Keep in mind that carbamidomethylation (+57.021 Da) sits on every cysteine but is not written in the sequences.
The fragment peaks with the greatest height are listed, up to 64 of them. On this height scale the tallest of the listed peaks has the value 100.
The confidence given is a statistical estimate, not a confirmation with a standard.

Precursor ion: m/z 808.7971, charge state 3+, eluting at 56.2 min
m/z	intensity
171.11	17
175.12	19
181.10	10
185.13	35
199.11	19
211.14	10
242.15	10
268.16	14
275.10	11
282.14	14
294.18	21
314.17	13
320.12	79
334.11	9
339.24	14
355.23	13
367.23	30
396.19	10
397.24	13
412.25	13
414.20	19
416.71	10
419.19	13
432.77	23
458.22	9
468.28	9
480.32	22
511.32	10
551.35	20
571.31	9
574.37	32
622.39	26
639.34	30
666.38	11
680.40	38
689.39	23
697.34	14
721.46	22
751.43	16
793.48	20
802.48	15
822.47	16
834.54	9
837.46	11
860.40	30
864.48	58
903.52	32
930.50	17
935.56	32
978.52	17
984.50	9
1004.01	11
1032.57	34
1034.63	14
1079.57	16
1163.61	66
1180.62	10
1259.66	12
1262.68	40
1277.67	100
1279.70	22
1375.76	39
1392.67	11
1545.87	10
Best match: IAEPLGVIAAVIPTTNPTSTAIFK
Assignment confidence: 0.99
Alternative assignments: nothing close
Mods: none
Molecular formula: C112H186N26O33
Calculated monoisotopic mass: 2423.3676 Da
Precursor mass error: +0.8 ppm
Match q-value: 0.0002
Organism: Acetivibrio thermocellus
Order not shown by the fragments: I1-A2, P4-V7, P17-T18, S19-I22, F23-K24
Assignments: 294.18 (y2); 666.38 (y6); 864.48 (y8); 978.52 (y9); 1079.57 (y10); 1180.62 (y11); 1277.67 (y12); 639.34 (y12²⁺); 185.13 (b2); 314.17 (b3); 680.40 (b7); 793.48 (b8); 935.56 (b10); 1034.63 (b11); 1259.66 (y12-H2O); 242.15 (int. AAV); 268.16 (int. PLG); 355.23 (int. VIAA); 367.23 (int. PLGV); 414.20 (int. PTTN); 458.22 (int. PTSTA); 480.32 (int. PLGVI); 551.35 (int. PLGVIA); 571.31 (int. PTSTAI)

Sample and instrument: Recorded for this sample: organism: SEM1b microbial consortium (Ruminiclostridium thermocellum, Coprothermobacter proteolyticus, Methanothermobacter thermautotrophicus and others); material: cells from culture; medium: spruce cellulose medium; time: 18 h. Protease: trypsin. The instrument was Q Exactive, and the fragmentation method was HCD.